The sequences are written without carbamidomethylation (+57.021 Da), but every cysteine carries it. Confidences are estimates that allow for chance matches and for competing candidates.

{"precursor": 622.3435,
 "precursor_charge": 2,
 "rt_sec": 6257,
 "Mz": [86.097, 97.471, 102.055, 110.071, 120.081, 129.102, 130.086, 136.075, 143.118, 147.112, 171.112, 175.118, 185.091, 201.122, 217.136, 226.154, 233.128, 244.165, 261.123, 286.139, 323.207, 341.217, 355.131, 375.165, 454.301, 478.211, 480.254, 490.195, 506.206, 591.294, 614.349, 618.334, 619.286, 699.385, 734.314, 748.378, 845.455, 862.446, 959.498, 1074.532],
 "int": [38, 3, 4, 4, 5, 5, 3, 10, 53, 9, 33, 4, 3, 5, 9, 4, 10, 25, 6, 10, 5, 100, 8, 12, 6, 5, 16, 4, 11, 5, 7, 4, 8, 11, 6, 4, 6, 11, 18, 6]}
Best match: VAEVNLWGTVR
Reliability: 0.45
Runners-up: other, probability 0.55
Precursor neutral mass: 1242.672 Da
Interpreted peaks: imm L/I (86.097) | imm E (102.055) | a2 (143.118) | b2 (171.112) | y1 (175.118) | y5 (618.334) | y7 (845.455)

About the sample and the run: The sample was sourced from Mus musculus. Conditions of this sample: genotype: wild type. Digested with trypsin. Run on Q Exactive Plus, fragmented with HCD.